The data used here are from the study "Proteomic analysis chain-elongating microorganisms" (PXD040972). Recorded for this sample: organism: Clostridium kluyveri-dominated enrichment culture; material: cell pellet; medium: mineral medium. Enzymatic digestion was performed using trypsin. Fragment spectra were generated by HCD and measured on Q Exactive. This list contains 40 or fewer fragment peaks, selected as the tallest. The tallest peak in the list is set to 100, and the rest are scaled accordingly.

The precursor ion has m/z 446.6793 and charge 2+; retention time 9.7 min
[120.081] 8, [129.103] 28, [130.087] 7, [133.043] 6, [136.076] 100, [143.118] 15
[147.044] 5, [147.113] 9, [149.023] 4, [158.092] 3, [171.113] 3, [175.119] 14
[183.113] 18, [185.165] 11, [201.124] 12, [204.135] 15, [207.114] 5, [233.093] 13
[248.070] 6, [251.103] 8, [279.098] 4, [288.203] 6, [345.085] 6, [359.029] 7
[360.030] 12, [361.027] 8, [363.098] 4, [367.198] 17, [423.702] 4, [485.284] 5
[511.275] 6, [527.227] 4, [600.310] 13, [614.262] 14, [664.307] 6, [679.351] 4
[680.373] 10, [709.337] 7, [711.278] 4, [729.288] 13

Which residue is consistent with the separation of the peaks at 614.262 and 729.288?
The gap comes to 115.026. The residue that fits is aspartate (D), residue mass 115.027.

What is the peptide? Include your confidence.
1. YDSC[Carbamidomethyl]YGK (very strong, 99%)

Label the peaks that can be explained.
129.103 [y1-H2O], 130.087 [y1-NH3], 133.043 [C(cam) immonium], 136.076 [Y immonium], 147.113 [y1], 204.135 [y2], 248.070 [int SC[Carbamidomethyl]], 251.103 [a2], 279.098 [b2], 345.085 [int DSC[Carbamidomethyl]-H2O], 363.098 [int DSC[Carbamidomethyl]], 367.198 [y3], 527.227 [y4], 614.262 [y5], 711.278 [y6-H2O], 729.288 [y6]

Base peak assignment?
The peak at m/z 136.076 comes from Y immonium, that is, the immonium ion of tyrosine.

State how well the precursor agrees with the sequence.
From the calculated m/z, 446.6789, an error of +0.9 ppm follows.